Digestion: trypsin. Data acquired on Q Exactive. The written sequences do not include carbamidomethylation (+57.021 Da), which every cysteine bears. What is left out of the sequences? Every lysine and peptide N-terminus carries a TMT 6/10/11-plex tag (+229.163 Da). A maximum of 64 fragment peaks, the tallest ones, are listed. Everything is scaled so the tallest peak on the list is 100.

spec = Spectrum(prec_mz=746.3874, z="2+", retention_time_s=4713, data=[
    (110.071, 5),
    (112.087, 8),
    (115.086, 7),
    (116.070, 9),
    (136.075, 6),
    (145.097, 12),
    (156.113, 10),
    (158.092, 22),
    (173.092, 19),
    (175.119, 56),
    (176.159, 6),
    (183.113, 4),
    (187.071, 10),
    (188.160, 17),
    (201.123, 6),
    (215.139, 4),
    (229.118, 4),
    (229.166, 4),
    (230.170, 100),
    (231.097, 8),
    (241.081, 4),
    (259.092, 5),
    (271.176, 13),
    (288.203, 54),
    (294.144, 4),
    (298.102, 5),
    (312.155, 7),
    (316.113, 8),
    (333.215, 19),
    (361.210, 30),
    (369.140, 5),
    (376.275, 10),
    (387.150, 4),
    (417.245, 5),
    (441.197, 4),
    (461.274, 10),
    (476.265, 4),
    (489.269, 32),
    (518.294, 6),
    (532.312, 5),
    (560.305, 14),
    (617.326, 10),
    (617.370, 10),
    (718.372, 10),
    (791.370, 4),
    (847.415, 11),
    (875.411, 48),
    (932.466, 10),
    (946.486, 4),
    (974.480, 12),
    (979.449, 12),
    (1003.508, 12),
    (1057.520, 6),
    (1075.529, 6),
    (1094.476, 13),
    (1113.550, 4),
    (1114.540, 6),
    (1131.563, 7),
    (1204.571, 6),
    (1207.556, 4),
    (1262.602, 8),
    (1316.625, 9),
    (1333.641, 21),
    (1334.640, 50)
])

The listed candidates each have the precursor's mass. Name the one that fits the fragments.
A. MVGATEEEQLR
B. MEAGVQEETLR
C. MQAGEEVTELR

Choice C, MQAGEEVTELR.

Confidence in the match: 0.99
Peaks accounted for: R-NH3 immonium 112.09, y1-NH3+ 158.09, y1+ 175.12, VT-H2O internal 183.11, GE internal 187.07, VT internal 201.12, EV internal 229.12, cleaved tag 230.17, TE internal 231.10, EE-H2O internal 241.08, EE internal 259.09, y2-NH3+ 271.18, y2+ 288.20, GEE-H2O internal 298.10, GEE internal 316.11, a1+ 333.22, b1+ 361.21, AGEE internal 387.15, y3+ 417.25, a2+ 461.27, b2+ 489.27, y4+ 518.29, a3+ 532.31, b3+ 560.31, b4+ 617.33, a6+ 847.42, b6+ 875.41, y8+ 932.47, a7+ 946.49, b7+ 974.48, y9+ 1003.51, b8-H2O+ 1057.52, b8+ 1075.53, y10-H2O+ 1113.55, y10-NH3+ 1114.54, y10+ 1131.56, b9+ 1204.57